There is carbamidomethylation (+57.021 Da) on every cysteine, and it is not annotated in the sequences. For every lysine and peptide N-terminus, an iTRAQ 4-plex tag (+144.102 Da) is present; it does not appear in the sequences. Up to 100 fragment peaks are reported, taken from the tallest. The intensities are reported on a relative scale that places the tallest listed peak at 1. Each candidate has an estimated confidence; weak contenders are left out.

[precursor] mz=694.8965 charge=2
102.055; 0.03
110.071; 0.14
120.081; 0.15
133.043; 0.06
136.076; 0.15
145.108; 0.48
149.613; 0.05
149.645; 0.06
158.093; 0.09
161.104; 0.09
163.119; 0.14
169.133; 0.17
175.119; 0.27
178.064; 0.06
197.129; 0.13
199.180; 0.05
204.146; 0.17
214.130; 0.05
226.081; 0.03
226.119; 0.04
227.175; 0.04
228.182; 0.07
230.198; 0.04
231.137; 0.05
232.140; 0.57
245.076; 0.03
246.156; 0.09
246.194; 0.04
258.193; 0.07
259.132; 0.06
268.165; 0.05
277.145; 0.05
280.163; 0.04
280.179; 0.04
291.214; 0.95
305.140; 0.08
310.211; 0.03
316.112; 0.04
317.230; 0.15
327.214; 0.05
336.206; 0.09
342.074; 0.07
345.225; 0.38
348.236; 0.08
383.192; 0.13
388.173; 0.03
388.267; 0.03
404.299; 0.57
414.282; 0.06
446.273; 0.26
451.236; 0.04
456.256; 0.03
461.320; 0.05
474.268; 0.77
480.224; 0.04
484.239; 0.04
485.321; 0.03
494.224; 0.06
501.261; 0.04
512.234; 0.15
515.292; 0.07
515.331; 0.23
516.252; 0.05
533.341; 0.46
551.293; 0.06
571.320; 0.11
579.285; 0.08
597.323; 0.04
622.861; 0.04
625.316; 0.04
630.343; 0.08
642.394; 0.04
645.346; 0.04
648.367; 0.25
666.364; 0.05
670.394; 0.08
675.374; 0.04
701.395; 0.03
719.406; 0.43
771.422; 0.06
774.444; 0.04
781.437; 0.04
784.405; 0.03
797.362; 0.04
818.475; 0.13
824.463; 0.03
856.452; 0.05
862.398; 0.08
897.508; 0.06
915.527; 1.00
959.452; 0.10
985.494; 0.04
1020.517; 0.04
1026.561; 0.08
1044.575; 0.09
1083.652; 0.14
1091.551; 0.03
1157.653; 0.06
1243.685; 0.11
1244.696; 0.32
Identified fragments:
291.214  y1 +K
404.299  y2 +L
533.341  y3 +E
648.367  y4 +D
719.406  y5 +A
818.475  y6 +V
915.527  y7 +P
1044.575  y8 +E
1157.653  y9 +L
232.140  b1 +S
345.225  b2 +L
474.268  b3 +E
571.320  b4 +P
670.394  b5 +V
856.452  b7 +AD
985.494  b8 +E
515.331  y3-H2O
701.395  y5-H2O
897.508  y7-H2O
1026.561  y8-H2O
327.214  b2-H2O
456.256  b3-H2O
204.146  a1
317.230  a2
446.273  a3
642.394  a5
169.133  internal-PV-CO
197.129  internal-PV
245.076  internal-DE
268.165  internal-PVA
316.112  internal-ADE
383.192  internal-PVAD
512.234  internal-PVADE
625.316  internal-PVADEL
102.055  immonium E
145.108  intact tag
Peptide: SLEPVADELK
Confidence: 99%
Other contenders: none close
Molecular formula: C56[13C]6H105N13[15N]2O20; Error: -1.3 ppm; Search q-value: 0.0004; Protein: Phosphoglycerate kinase 2 (Pgk2, P09041); Taxon: Mus musculus; Precursor neutral mass: 1387.778 Da; Cleavage: one end was not made by the enzyme; Residues whose order the peaks leave open: none

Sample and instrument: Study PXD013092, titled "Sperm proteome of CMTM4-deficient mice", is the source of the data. Organism: Mus musculus. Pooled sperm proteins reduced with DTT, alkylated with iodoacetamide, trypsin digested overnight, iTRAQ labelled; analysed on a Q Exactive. Experimental condition: material: sperm; itraq mix: Cmtm4 knockout and wild type. Digestion protease: trypsin. Acquired on Q Exactive.